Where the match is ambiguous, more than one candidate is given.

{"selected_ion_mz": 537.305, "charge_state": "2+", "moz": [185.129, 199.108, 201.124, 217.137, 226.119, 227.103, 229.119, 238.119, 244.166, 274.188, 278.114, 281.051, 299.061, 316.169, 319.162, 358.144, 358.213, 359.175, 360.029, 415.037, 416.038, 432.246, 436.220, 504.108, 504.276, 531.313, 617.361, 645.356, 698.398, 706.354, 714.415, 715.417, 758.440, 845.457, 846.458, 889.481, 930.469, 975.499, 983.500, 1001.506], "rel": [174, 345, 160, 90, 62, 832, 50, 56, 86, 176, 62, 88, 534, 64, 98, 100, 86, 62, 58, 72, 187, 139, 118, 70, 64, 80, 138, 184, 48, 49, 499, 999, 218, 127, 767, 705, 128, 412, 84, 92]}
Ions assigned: 319.162 y(3), 432.246 y(4), 531.313 y(5), 645.356 y(6), 758.440 y(7), 889.481 y(8), 185.129 b(2), 316.169 b(3)
Potential peptides:
1. AIMLNVLGDK (very high)
PTMs: none
Chemical formula: C47H84N12O14S
Protein match: Phosphoribosylaminoimidazole carboxylase (ADE2, P21264)
Species: Saccharomyces cerevisiae
Observed mass: 1072.595 Da
Stretches of unproven order: A1-I2, G8-K10

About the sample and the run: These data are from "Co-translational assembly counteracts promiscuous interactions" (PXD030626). Sample species: Saccharomyces cerevisiae. Sample details: material: affinity pull-down eluate. The peptides come from proteins digested with trypsin. MS used: Orbitrap Fusion Lumos. Multiply charged fragments may be listed at their singly charged m/z, since the data were charge-deconvoluted.